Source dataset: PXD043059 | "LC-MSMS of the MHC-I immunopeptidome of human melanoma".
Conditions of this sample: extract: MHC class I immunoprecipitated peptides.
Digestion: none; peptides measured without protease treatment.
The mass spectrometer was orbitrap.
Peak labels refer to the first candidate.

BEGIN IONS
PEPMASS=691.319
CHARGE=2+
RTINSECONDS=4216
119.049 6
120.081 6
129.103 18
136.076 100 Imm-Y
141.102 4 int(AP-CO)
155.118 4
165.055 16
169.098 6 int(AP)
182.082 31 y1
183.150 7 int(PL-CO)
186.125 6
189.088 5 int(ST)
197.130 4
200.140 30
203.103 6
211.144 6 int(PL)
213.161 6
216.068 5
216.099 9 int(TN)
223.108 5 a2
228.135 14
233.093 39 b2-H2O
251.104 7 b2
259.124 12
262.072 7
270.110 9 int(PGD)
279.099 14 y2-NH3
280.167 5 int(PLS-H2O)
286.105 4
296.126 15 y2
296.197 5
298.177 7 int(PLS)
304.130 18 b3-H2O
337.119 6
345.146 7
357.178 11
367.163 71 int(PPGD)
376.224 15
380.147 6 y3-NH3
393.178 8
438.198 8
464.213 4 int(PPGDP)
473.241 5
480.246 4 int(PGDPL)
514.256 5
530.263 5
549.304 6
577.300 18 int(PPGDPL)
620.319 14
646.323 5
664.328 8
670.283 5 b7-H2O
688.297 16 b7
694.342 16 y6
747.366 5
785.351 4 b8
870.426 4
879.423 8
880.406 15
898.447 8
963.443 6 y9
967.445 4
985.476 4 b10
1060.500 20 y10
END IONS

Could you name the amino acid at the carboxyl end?
Tyrosine, symbol Y.

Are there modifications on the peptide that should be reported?
No, nothing to report.

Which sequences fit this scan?
YSAPPGDPLSTNY (99%)